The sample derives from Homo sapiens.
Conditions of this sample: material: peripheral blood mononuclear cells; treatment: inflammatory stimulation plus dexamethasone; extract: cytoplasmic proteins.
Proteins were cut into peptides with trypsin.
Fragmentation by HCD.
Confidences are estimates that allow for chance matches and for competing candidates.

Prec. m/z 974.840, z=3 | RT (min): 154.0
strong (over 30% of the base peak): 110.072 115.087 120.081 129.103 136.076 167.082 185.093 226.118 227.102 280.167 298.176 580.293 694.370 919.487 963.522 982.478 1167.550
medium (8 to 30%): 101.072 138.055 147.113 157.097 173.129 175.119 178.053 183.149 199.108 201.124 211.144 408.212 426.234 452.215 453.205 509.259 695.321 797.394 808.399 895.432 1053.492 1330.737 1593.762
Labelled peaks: 147.113 (y1) | 408.212 (y4) | 509.259 (y5) | 580.293 (y6) | 695.321 (y7) | 808.399 (y8) | 895.432 (y9) | 982.478 (y10) | 1053.492 (y11) | 1167.550 (y12) | 1593.762 (y16) | 797.394 (y16²⁺) | 694.370 (b6) | 919.487 (b8) | 129.103 (y1-H2O) | 280.167 (internal-PLS-H2O) | 298.176 (internal-PLS) | 426.234 (internal-QPLS) | 452.215 (internal-PEPQ) | 101.072 (Q immonium)
Proposed sequence: KLPEPEPQPLSLPSLQ[Deamidated]NASSLDATSSSK
Posterior probability: 0.70
Lower-ranked matches: KLPEPEPQPLSLPSLQNASSLDATSSSK with an M+1 precursor 0.15
The extra dalton could be deamidation or an isotope peak.
Protein's organism: Homo sapiens | Measured neutral mass: 2921.498 Da